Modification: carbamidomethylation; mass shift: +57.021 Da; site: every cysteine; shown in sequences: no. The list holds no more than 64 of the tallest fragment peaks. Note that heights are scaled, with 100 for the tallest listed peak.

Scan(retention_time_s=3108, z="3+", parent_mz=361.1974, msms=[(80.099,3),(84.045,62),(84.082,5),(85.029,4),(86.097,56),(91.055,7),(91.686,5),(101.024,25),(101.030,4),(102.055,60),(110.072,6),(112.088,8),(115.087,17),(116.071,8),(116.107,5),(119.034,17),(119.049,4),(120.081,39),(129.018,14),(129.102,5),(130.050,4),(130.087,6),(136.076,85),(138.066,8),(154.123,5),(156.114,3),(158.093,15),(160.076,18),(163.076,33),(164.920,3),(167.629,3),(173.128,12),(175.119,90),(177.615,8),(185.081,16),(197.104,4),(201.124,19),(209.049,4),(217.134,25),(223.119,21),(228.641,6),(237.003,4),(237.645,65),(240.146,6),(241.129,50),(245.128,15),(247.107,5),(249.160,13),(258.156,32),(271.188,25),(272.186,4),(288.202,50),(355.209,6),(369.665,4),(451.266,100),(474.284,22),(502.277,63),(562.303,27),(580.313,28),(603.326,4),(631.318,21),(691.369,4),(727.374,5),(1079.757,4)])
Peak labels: y1 at 175.119, y2 at 288.202, y3 at 451.266, y4 at 580.313, y5 at 727.374, b2 at 258.156, b3 at 355.209, b4 at 502.277, b5 at 631.318, y1-NH3 at 158.093, y4-H2O at 562.303, b2-H2O at 240.146, b2-NH3 at 241.129, a4 at 474.284, a5 at 603.326, int(PF-CO) at 217.134, int(PF) at 245.128, Imm-E-H2O at 84.045, Imm-L/I at 86.097, Imm-E at 102.055, Imm-R-NH3 at 112.088, Imm-F at 120.081, Imm-Y at 136.076
Call: TRPFEYLR (prob. 99%)
PTMs: none
Monoisotopic mass: 1080.5716 Da
Explained intensity: 67%
Protein's organism: Homo sapiens
Observed mass: 1080.570 Da
Residues whose order the peaks leave open: T1-R2

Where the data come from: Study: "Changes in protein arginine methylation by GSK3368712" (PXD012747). The material is from Homo sapiens. Enzyme used for proteolysis: trypsin. The method of fragmentation was HCD.